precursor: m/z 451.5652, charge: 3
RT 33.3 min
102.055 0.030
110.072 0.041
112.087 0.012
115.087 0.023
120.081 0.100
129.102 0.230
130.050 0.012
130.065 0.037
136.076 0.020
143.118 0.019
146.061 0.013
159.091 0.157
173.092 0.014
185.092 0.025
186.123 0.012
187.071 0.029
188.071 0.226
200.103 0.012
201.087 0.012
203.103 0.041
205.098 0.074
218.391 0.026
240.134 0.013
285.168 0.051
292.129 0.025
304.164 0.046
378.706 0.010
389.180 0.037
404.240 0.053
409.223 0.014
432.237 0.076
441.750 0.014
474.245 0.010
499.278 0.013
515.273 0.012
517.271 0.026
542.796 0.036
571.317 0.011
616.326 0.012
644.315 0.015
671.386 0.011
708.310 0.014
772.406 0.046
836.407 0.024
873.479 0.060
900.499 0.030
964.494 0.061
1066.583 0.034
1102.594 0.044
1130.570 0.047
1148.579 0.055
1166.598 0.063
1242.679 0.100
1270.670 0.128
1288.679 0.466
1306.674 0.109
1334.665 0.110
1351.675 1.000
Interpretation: RQFM[Oxidation]EKKPSW 0.99
Elemental formula: C61H93N17O16S | Calculated mass: 1351.6707 Da | Share of listed intensity explained: 24% | From protein: Tumor necrosis factor receptor superfamily member 19 (TNFRSF19, Q9NS68) | Location: 195-204
Peaks accounted for: 205.098 -> y1 | 292.129 -> y2 | 389.180 -> y3 | 517.271 -> y4 | 285.168 -> b2 | 432.237 -> b3 | 708.310 -> b5 | 836.407 -> b6 | 964.494 -> b7 | 1148.579 -> b9 | 378.706 -> y6-H2O 2+ | 515.273 -> b4-CH4SO | 644.315 -> b5-CH4SO | 772.406 -> b6-CH4SO | 900.499 -> b7-CH4SO | 474.245 -> b7-NH3 2+ | 1130.570 -> b9-H2O | 404.240 -> a3 | 102.055 -> imm(E) | 112.087 -> imm(R-NH3) | 120.081 -> imm(F) | 159.091 -> imm(W)

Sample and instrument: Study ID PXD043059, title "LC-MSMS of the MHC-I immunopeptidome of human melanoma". The sample material stems from Homo sapiens. Experimental condition: extract: MHC class I immunoprecipitated peptides. Digestion protocol: none (no protease). Instrument for these spectra: orbitrap.